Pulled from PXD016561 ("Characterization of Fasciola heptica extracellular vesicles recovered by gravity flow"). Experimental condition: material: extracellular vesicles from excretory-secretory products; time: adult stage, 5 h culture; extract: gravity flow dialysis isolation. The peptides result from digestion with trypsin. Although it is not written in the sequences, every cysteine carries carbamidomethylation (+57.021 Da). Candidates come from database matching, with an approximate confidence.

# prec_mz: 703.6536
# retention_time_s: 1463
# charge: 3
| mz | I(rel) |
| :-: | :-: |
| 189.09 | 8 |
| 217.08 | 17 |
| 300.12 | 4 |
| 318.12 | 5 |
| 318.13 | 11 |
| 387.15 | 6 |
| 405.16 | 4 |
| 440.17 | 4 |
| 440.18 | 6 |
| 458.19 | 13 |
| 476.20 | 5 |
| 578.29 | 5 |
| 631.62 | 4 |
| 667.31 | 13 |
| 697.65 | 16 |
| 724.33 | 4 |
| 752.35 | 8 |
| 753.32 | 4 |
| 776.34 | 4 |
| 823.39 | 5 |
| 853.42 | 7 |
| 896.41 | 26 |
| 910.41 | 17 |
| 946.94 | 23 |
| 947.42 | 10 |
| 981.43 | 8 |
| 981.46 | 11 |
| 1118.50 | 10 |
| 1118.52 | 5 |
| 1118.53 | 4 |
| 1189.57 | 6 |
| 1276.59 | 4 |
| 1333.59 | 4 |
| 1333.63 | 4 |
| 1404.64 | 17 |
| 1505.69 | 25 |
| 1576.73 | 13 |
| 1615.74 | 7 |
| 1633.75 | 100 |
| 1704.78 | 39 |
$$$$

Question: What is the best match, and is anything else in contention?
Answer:
1. SETSAGATAGSAHASASSSTTGGR - 99%

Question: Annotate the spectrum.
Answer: 578.29 -> y6, 752.35 -> y8, 823.39 -> y9, 910.41 -> y10, 981.46 -> y11, 1118.52 -> y12, 1189.57 -> y13, 1276.59 -> y14, 1333.63 -> y15, 667.31 -> y15++, 1404.64 -> y16, 1505.69 -> y17, 1576.73 -> y18, 1633.75 -> y19, 1704.78 -> y20, 896.41 -> y21++, 946.94 -> y22++, 217.08 -> b2, 318.13 -> b3, 405.16 -> b4, 476.20 -> b5, 776.34 -> b9, 1615.74 -> y19-H2O, 300.12 -> b3-H2O, 387.15 -> b4-H2O, 458.19 -> b5-H2O, 189.09 -> a2, 697.65 -> precursor-H2O+++